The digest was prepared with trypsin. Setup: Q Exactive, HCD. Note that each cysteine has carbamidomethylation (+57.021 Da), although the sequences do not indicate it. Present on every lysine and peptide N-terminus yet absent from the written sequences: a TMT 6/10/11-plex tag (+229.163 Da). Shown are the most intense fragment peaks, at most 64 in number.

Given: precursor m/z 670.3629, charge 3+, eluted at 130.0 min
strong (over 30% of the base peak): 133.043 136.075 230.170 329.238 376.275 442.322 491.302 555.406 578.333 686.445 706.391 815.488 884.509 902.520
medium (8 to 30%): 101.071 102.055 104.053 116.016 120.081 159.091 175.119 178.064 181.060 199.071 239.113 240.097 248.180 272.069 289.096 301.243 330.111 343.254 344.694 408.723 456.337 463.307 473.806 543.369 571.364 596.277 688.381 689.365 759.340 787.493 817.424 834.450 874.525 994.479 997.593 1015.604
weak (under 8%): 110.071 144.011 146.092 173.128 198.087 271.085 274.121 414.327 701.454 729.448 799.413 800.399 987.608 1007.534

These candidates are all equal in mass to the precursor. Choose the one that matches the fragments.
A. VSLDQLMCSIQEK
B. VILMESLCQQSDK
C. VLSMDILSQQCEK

Pick B, VILMESLCQQSDK.

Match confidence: confident, 99%
Peak labels:
ion	m/z
y1	376.28
y2	491.30
y3	578.33
y4	706.39
y5	834.45
y6	994.48
b1	329.24
b2	442.32
b3	555.41
b4	686.45
b5	815.49
b6	902.52
b7	1015.60
y4-H2O	688.38
y4-NH3	689.37
y4-H2O^2	344.69
y5-NH3	817.42
y5-H2O^2	408.72
b6-H2O	884.51
b7-H2O	997.59
a1	301.24
a2	414.33
a5	787.49
a6	874.53
a7	987.61
int. LC	274.12
int. CQ	289.10
immonium Q	101.07
immonium E	102.06
immonium M	104.05
immonium C(cam)	133.04
whole tag	230.17